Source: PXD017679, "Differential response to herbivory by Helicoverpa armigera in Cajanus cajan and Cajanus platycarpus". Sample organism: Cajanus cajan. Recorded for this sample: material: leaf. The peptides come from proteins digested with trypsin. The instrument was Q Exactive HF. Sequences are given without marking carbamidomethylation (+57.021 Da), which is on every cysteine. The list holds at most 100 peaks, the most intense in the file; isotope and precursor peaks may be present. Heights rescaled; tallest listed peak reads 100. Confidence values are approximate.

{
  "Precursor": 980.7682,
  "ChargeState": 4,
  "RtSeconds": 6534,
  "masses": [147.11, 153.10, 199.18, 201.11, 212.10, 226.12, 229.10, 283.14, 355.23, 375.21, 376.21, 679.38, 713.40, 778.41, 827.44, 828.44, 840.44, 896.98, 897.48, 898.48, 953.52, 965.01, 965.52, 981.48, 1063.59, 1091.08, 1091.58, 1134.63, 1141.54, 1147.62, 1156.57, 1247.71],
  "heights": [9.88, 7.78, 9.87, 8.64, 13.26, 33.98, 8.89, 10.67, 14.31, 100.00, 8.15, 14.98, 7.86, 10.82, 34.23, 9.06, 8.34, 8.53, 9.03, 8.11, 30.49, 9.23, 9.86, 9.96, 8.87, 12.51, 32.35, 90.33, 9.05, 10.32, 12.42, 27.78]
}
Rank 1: LLQPIKDKYSGVTYADLFQLAGATAVEEAGGPQIPMK
How sure: probable
Also possible: n/a
Modified residues: none; Chemical formula: C178H283N43O54S; Error: -0.1 ppm; Bond coverage: 10 of 36; Protein match: L-ascorbate peroxidase (KK1_003177, A0A151SQ14); Position in protein: 169-205; Species: Cajanus cajan; Neutral mass: 3919.044 Da; Order not fixed by the main ion series: L1-Q3, P4-D16, F18-Q19, A21-V26, E27-A29, P32-I34, P35-M36
Ions assigned:
| m/z | ion |
|---|---|
| 147.11 | y1 |
| 375.21 | y3 |
| 713.40 | y6 |
| 827.44 | y8 |
| 1156.57 | y11 |
| 355.23 | b3 |
| 896.98 | b16++ |
| 953.52 | b17++ |
| 1091.08 | b19++ |
| 1147.62 | b20++ |
| 199.18 | a2 |
| 201.11 | int(PM-CO) |
| 212.10 | int(GGP) |
| 226.12 | int(QP) |
| 229.10 | int(PM) |
| 283.14 | int(GPQ) |
| 376.21 | y3 isotope |
| 828.44 | y8 isotope |
| 897.48 | b16++ isotope |